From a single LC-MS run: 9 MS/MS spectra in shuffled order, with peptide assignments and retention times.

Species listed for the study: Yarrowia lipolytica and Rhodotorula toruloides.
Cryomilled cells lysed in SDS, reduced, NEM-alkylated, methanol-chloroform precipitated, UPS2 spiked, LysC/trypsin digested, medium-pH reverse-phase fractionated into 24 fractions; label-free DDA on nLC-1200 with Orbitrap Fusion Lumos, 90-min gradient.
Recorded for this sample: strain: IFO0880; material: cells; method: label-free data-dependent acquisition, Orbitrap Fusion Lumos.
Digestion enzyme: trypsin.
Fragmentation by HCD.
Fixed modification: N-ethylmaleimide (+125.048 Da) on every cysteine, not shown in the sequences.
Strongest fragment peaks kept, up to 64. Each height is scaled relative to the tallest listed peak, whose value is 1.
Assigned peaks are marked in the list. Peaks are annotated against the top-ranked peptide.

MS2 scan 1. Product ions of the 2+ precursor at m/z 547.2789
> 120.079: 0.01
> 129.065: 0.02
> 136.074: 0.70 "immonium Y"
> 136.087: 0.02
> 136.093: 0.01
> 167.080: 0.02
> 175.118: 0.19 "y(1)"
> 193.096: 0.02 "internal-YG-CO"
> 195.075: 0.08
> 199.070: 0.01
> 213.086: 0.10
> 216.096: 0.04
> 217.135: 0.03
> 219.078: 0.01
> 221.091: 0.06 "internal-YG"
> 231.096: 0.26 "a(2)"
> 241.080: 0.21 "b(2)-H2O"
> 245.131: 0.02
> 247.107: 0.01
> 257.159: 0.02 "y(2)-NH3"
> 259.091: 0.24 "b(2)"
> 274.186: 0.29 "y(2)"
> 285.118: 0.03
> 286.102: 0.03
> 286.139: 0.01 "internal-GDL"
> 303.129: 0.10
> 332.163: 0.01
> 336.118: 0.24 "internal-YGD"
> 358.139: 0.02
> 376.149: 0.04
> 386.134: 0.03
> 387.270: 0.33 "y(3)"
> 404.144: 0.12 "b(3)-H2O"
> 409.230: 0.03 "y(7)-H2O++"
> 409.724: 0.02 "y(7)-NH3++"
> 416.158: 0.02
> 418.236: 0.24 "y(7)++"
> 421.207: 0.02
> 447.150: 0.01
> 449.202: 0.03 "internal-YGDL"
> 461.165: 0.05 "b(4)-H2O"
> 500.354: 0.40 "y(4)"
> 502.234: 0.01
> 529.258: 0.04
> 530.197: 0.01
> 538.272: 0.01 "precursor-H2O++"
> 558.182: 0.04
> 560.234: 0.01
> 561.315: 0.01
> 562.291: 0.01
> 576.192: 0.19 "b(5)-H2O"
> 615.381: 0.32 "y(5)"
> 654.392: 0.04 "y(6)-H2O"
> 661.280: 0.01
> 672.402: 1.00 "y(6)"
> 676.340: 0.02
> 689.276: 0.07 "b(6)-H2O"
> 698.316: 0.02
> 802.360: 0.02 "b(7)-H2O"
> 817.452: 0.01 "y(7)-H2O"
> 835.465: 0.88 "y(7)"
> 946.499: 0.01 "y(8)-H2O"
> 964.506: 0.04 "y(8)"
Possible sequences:
* EEYGDLIVR (confidence 99%)
Recorded at 50.3 min

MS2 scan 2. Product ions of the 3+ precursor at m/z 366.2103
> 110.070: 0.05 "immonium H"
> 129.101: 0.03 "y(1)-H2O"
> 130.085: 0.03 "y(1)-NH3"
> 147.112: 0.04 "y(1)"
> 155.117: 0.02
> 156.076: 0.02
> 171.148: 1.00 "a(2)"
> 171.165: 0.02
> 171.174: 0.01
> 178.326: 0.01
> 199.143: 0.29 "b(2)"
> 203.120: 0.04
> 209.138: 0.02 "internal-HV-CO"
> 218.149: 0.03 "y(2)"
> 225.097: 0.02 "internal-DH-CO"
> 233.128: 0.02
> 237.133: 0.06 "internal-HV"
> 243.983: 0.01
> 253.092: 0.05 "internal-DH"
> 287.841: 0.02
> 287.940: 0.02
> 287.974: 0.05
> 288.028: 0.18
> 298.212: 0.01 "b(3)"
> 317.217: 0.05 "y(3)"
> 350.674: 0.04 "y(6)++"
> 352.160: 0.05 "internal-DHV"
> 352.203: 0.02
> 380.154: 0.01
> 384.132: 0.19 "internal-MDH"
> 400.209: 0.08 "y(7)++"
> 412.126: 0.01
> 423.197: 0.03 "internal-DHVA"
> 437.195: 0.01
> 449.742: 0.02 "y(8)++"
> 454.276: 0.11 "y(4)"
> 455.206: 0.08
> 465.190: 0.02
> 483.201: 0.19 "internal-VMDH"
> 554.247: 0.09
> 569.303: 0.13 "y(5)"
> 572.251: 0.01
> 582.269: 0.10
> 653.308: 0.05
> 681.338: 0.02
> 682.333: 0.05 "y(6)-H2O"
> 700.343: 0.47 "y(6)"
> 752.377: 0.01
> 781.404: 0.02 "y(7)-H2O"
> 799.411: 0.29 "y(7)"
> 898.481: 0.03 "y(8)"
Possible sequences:
* VVVVMDHVAK (confidence 99%)
Recorded at 35.4 min

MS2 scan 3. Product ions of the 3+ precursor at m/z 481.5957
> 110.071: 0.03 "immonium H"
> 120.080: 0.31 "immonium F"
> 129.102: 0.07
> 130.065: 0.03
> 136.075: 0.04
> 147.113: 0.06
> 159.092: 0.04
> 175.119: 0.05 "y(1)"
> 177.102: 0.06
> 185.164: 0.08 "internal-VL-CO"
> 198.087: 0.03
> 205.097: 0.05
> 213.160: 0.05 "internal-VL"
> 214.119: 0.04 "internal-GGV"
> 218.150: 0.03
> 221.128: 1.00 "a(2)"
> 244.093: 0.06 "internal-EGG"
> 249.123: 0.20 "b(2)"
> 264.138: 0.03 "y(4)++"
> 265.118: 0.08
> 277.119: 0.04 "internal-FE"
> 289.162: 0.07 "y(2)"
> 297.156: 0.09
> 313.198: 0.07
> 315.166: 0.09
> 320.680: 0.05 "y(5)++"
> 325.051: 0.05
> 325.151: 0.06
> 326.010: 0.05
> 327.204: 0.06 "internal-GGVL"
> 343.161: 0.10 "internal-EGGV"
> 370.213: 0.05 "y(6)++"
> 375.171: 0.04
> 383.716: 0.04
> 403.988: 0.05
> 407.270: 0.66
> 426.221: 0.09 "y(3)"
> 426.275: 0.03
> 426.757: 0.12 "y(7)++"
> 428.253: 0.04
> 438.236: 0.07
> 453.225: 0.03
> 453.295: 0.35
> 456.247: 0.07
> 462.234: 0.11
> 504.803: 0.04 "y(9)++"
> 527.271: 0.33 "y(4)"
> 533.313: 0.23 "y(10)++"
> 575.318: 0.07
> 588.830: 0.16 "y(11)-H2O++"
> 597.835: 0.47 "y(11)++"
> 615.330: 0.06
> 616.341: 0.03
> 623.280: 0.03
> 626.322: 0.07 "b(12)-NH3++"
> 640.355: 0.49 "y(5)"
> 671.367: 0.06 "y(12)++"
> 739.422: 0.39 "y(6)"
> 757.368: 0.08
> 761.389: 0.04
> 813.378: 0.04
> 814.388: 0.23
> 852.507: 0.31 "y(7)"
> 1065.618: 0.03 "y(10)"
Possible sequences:
* TFEGGVLVITHNR (confidence 99%)
Recorded at 52.0 min

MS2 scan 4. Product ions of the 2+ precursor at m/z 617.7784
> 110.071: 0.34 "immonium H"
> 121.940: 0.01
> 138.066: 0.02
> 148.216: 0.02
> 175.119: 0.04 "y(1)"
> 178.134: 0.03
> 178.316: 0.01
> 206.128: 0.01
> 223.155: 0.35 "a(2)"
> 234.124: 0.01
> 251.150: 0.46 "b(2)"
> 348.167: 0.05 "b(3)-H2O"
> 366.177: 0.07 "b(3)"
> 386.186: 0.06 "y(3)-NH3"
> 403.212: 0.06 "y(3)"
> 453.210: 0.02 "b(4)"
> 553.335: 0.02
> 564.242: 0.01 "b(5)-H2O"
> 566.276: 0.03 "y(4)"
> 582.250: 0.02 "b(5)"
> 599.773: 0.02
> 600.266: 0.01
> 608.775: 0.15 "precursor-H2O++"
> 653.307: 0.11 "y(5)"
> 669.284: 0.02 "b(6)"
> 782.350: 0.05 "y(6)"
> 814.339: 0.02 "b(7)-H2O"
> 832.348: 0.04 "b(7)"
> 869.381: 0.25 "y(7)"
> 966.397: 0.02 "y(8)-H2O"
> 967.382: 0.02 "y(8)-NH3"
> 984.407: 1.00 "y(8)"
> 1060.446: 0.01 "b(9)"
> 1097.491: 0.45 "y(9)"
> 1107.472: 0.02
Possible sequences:
* HLDSESYPMR (confidence 99%)
Recorded at 26.8 min

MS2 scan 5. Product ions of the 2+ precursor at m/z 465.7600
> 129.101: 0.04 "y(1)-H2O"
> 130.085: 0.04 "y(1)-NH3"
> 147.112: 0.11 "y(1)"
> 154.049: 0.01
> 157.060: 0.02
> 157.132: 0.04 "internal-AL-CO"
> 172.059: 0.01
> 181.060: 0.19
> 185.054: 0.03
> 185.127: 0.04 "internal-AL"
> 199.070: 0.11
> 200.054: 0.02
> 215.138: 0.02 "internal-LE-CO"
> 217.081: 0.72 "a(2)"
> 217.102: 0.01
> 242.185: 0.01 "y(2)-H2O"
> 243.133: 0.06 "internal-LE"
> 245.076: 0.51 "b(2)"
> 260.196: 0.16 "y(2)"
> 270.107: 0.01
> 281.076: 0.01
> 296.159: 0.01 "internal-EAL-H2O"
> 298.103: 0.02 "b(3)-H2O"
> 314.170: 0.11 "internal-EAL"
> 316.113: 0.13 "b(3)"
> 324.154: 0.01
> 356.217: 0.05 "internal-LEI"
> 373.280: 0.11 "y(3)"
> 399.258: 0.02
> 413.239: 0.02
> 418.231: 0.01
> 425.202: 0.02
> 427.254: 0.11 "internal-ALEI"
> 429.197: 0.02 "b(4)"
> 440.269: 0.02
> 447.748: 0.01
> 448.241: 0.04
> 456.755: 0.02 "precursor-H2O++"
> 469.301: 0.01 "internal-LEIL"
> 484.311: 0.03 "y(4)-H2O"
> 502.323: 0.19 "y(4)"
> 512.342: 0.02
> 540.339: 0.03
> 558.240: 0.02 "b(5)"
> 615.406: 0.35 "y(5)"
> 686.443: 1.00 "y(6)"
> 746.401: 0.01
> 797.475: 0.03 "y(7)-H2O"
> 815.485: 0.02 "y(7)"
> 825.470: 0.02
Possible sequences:
* DEALEILK (confidence 99%)
Recorded at 58.0 min

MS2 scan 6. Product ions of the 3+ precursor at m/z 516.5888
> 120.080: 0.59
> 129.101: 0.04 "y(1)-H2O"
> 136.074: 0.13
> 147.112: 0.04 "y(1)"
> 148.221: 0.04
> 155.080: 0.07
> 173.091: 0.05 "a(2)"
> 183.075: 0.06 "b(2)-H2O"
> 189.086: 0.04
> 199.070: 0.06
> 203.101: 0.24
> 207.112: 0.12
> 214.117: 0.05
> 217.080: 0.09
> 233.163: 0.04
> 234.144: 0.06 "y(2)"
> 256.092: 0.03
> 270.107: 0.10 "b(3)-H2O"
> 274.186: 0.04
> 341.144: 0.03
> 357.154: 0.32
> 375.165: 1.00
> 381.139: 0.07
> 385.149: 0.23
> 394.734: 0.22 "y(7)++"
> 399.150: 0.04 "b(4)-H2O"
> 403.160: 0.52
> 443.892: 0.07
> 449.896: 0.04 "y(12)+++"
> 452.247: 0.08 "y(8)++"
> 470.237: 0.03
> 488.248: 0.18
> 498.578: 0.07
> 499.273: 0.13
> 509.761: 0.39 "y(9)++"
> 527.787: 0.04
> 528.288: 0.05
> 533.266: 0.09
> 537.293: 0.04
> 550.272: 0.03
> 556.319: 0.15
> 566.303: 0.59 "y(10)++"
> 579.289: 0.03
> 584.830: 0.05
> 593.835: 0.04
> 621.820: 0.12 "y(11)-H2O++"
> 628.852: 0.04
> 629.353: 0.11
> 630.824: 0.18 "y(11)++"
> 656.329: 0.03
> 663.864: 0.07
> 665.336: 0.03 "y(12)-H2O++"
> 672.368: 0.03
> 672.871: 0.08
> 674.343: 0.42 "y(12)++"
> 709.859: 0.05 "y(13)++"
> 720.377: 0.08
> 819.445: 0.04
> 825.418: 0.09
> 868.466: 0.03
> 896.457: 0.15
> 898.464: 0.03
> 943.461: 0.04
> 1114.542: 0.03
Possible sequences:
* EASEIDDLRDAVSK (confidence 99%)
Recorded at 51.0 min

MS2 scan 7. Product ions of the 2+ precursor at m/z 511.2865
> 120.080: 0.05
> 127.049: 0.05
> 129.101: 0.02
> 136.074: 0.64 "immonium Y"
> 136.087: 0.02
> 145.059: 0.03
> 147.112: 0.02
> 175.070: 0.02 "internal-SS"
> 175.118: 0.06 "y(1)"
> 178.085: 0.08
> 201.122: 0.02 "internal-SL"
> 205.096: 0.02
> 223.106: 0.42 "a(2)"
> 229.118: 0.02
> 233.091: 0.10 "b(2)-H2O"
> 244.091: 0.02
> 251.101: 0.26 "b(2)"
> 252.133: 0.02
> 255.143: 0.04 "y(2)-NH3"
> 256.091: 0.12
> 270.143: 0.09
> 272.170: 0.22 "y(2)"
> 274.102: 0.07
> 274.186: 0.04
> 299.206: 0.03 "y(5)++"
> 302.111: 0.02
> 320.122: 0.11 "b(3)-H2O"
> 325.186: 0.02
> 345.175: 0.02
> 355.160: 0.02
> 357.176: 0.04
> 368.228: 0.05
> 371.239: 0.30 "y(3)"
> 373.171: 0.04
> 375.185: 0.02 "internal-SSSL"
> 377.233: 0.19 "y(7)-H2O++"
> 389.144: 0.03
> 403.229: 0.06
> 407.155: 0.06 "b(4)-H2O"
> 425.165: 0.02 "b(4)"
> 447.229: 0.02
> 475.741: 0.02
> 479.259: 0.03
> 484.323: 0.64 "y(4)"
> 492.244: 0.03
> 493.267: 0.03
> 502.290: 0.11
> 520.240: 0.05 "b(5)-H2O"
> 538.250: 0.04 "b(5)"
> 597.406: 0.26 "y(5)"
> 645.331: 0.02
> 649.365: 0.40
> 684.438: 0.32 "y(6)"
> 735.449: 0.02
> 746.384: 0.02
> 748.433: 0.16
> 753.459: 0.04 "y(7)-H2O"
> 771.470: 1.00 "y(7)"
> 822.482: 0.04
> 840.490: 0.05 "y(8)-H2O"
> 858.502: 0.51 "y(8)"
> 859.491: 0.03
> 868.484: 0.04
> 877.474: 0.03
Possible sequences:
* YSSSLIVPR (confidence 99%)
Apparently also in the isolation window: GSEVFVEVR (2+), giving b(2) 145.059, b(3) 274.102, y(2) 274.186, b(4) 373.171, y(3) 403.229, y(5) 649.365, y(6) 748.433, y(7) 877.474
Recorded at 45.3 min

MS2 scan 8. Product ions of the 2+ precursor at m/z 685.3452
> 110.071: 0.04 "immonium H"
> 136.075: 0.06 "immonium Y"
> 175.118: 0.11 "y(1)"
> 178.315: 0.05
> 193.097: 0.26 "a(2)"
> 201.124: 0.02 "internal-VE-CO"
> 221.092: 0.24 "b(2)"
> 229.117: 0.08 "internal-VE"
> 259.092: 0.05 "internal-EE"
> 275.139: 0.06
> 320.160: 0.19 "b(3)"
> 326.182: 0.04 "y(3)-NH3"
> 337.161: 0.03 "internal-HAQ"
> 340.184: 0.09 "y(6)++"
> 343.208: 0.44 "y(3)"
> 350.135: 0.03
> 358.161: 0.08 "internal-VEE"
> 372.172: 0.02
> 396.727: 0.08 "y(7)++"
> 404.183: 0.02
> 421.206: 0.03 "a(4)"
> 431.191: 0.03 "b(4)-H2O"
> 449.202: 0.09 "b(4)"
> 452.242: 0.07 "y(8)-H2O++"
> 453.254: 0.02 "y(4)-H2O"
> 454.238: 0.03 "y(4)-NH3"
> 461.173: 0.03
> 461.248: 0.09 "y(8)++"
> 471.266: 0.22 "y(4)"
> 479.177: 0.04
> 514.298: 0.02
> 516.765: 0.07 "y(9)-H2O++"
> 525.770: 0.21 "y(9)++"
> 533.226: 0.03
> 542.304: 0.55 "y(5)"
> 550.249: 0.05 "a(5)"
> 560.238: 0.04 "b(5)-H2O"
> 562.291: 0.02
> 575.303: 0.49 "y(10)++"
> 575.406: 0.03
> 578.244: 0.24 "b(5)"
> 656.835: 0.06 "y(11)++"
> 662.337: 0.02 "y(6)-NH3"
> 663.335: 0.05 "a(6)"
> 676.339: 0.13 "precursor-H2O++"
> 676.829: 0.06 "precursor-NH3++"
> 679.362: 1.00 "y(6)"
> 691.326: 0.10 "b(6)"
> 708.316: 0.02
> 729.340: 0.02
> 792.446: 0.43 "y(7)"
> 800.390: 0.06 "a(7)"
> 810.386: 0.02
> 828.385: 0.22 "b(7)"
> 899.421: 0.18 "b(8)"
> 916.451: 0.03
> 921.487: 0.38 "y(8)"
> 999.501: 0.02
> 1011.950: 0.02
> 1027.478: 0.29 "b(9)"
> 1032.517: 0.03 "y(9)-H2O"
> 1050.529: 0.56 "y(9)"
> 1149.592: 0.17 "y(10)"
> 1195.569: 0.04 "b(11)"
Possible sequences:
* GYVEEIHAQPAR (confidence 99%)
Recorded at 31.5 min

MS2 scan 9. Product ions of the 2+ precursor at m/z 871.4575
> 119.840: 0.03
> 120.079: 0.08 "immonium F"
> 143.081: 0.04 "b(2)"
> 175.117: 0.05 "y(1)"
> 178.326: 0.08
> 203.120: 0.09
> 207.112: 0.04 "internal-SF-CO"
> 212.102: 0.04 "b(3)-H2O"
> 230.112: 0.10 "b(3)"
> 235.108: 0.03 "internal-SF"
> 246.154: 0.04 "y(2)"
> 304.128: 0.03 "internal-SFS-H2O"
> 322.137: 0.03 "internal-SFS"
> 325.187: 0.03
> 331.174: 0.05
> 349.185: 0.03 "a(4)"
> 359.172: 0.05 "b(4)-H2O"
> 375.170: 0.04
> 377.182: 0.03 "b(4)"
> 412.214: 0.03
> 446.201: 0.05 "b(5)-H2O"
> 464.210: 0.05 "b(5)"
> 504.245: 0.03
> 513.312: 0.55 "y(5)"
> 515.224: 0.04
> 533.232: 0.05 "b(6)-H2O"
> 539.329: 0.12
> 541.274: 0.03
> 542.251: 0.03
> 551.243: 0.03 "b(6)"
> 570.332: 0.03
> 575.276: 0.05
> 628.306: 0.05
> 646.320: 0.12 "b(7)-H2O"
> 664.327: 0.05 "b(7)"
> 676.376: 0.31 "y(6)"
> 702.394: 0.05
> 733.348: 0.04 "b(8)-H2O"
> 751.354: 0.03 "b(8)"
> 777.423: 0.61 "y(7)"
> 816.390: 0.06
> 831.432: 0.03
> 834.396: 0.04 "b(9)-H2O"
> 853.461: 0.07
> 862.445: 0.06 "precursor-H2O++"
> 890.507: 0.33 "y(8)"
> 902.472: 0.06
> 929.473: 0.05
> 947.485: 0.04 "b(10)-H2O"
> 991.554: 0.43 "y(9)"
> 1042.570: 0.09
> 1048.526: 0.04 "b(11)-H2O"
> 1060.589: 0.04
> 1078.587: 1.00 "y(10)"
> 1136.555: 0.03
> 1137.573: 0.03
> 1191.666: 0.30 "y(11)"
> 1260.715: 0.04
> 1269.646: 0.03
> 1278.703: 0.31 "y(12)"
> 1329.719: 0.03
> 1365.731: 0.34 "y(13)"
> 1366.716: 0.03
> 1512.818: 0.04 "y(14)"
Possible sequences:
* AASFSSLSTLTYPGLAR (confidence 99%)
Recorded at 75.5 min